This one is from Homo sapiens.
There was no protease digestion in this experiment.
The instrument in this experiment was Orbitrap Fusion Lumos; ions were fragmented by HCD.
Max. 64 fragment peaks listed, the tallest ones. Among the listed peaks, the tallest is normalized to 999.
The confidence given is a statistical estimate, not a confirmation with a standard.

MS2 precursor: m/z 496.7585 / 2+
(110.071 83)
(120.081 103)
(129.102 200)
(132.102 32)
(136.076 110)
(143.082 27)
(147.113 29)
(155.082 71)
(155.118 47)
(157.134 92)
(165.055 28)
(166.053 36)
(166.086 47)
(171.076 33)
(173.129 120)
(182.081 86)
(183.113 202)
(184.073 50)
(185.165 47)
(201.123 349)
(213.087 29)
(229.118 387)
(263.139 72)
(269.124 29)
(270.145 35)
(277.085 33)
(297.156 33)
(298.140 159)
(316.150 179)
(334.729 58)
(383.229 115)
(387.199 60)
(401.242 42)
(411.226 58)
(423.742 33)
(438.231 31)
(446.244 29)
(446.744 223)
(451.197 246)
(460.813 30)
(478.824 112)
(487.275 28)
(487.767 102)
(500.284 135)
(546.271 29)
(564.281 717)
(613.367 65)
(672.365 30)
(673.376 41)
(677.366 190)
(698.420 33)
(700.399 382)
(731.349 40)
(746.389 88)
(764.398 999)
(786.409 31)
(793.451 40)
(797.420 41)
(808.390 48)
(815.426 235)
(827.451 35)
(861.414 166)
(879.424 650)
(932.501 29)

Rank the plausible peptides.
LDSLIREM[Oxidation] 0.99

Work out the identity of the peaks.
166.053  y1
451.197  y3
564.281  y4
677.366  y5
764.398  y6
879.424  y7
229.118  b2
316.150  b3
698.420  b6
277.085  y2-H2O
387.199  y3-CH4SO
500.284  y4-CH4SO
546.271  y4-H2O
613.367  y5-CH4SO
700.399  y6-CH4SO
746.389  y6-H2O
815.426  y7-CH4SO
861.414  y7-H2O
298.140  b3-H2O
411.226  b4-H2O
201.123  a2

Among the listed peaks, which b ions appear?
b2, b3 and b6.

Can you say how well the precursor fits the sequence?
By calculation the m/z is 496.7577, which means an error of +1.6 ppm.

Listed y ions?
y1, y3, y4, y5, y6 and y7.